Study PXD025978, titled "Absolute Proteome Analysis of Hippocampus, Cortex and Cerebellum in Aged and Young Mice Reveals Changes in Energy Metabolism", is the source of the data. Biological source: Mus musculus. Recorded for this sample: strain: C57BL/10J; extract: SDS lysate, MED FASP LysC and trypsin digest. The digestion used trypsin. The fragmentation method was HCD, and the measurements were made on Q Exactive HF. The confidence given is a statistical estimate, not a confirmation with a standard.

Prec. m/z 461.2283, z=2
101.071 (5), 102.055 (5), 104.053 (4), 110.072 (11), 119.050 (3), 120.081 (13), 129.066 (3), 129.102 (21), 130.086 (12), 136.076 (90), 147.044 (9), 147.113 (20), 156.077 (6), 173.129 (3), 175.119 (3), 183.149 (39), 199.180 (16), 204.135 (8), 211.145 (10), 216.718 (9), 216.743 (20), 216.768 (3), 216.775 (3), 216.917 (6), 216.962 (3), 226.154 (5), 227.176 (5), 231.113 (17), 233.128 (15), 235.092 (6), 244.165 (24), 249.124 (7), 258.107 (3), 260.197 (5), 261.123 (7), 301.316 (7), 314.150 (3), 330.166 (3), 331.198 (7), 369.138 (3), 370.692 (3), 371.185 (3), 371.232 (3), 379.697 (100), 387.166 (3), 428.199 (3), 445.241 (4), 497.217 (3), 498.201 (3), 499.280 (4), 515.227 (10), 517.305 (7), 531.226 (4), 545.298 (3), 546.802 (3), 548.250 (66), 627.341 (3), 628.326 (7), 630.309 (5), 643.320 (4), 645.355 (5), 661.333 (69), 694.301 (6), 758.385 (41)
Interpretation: YPICNSPK
Reliability: 99%
Calculated mass: 920.4426 Da
Mass error: -0.6 ppm
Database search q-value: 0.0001
From protein: Receptor-type tyrosine-protein phosphatase zeta (Ptprz1, B9EKR1)
Protein positions: 53-60
Measured neutral mass: 920.442 Da
Residues the ladder does not order: none
Assignments: 147.113 -> y1 | 244.165 -> y2 | 331.198 -> y3 | 445.241 -> y4 | 548.250 -> y5 | 661.333 -> y6 | 758.385 -> y7 | 379.697 -> y7 2+ | 261.123 -> b2 | 129.102 -> y1-H2O | 130.086 -> y1-NH3 | 226.154 -> y2-H2O | 531.226 -> y5-NH3 | 643.320 -> y6-H2O | 370.692 -> y7-H2O 2+ | 371.185 -> y7-NH3 2+ | 233.128 -> a2 | 183.149 -> PI-CO internal | 211.145 -> PI internal | 428.199 -> PICN internal | 515.227 -> PICNS internal | 136.076 -> imm Y